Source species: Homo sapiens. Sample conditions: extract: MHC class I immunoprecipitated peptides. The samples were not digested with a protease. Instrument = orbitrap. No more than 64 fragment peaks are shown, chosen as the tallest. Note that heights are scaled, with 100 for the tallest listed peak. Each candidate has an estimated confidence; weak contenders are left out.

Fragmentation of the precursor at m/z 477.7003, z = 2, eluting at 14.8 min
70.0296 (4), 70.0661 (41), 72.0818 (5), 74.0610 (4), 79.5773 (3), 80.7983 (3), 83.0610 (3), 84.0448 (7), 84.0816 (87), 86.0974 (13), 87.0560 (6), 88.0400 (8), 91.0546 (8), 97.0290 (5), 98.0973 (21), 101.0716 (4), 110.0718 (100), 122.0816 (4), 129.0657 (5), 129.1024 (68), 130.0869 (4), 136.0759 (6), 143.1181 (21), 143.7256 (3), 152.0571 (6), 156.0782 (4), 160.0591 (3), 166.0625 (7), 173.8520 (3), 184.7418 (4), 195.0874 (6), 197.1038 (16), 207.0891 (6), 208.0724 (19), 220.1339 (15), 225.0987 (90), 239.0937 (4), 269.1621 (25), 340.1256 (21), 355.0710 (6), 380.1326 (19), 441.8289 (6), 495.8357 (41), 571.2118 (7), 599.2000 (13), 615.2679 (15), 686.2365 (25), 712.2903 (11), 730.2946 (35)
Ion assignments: y(2)+ at 269.1621 | y(6)+ at 615.2679 | y(7)+ at 730.2946 | b(2)+ at 225.0987 | b(3)+ at 340.1256 | b(6)+ at 571.2118 | b(7)+ at 686.2365 | y(7)-H2O+ at 712.2903 | b(2)-H2O+ at 207.0891 | a(2)+ at 197.1038 | Imm-L/I at 86.0974 | Imm-D at 88.0400 | Imm-H at 110.0718
Rank 1: SHDSGSDHL [confident]
Modified residues: none
Chemical formula: C37H55N13O17
Backbone bonds with an ion: 4 of 8
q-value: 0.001
Protein match: ATP-dependent RNA helicase DHX30 (DHX30, Q7L2E3)
Position in protein: 929-937
Measured neutral mass: 953.386 Da